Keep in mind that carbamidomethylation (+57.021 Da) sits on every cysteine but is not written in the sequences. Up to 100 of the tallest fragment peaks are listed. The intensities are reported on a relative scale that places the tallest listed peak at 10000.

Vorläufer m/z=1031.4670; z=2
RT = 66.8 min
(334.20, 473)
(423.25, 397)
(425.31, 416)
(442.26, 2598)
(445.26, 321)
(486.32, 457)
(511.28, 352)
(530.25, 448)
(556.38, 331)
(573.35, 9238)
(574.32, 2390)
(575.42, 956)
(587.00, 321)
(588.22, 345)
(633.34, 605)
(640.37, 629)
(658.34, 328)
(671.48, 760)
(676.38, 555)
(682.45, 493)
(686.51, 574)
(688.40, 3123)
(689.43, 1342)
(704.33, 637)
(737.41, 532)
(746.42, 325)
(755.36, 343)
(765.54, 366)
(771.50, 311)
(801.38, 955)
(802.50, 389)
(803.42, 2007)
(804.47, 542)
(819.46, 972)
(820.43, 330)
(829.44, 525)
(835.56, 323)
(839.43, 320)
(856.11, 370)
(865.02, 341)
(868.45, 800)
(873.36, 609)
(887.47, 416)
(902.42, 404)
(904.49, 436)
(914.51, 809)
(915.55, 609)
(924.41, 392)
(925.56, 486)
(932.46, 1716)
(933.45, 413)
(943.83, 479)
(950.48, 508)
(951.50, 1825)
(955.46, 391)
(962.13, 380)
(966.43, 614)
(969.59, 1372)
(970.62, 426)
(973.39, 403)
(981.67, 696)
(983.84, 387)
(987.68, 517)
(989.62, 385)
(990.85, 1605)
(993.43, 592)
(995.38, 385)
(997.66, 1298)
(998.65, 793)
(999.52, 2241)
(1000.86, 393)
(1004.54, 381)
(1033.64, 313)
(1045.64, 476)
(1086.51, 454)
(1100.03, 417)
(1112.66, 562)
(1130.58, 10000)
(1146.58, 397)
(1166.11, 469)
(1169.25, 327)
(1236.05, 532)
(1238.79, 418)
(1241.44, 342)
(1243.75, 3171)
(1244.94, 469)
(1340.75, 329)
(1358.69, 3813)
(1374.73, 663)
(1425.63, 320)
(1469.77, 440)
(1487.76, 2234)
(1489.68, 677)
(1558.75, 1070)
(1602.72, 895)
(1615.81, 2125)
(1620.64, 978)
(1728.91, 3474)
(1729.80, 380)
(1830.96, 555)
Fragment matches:
y4	442.26
y5	573.35
y6	688.40
y7	803.42
y10	1130.58
y11	1243.75
y12	1358.69
y13	1487.76
y14	1558.75
y15	1615.81
y16	1728.91
y16 2+	865.02
b2	334.20
b6	704.33
b7	819.46
b9	1033.64
b12	1374.73
b13	1489.68
b14	1620.64
b16	1830.96
y4-NH3	425.31
y5-NH3	556.38
y12-H2O	1340.75
y13-H2O	1469.77
b4-H2O	486.32
b7-H2O	801.38
b8-H2O	914.51
b14-H2O	1602.72
a6	676.38
a8	904.49
y8 or b8	932.46
y5 M+1	574.32
y6 M+1	689.43
b7-H2O M+1	802.50
y7 M+1	804.47
b7 M+1	820.43
b8-H2O M+1	915.55
y11 M+1	1244.94
y16 M+1	1729.80
Best match: WM(ox)LGAEDLTPEDDMPIGR
How sure: 95%
Lower-ranked matches: none in contention
Chemical formula: C88H136N22O31S2; Calculated monoisotopic mass: 2060.9183 Da; Observed mass: 2060.919 Da; Order taken from the database: W1-M2, P10-E11, P15-I16, G17-R18

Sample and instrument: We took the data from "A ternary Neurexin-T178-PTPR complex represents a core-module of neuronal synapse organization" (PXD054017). Species listed for the study: Mus musculus and Rattus norvegicus. The sample: material: brain membrane fraction; treatment: affinity purification with anti-NRX1-3; method: Orbitrap Elite, CID top10. Digestion protease: trypsin. Acquired with CID fragmentation. MS2 resolution: low (0.5 m/z tolerance).